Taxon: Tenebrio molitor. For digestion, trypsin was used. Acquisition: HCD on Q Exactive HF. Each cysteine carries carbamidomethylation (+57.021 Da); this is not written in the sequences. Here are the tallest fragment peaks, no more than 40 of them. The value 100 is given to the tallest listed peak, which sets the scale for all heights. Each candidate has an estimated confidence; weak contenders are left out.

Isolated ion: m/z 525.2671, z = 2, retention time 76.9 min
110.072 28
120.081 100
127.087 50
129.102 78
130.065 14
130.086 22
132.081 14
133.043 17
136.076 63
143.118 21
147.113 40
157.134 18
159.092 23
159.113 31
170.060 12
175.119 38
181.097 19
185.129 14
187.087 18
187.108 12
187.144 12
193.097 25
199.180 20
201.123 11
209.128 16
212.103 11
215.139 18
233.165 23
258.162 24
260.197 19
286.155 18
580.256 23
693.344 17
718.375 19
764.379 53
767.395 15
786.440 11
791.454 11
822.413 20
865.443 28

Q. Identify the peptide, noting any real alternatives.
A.
1. VWAICCLK (almost certain, 99%)

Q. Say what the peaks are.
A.
| m/z | ion |
|---|---|
| 147.11 | y1 |
| 260.20 | y2 |
| 580.26 | y4 |
| 693.34 | y5 |
| 764.38 | y6 |
| 286.16 | b2 |
| 129.10 | y1-H2O |
| 130.09 | y1-NH3 |
| 258.16 | a2 |
| 133.04 | imm C(cam) |
| 159.09 | imm W |

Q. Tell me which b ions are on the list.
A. b2.

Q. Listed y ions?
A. y1, y2, y4, y5 and y6.

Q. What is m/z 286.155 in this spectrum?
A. The peak at m/z 286.155 is assigned to b2, which represents the first 2 residues (VW), charge 1+.

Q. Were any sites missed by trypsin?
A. The peptide contains none.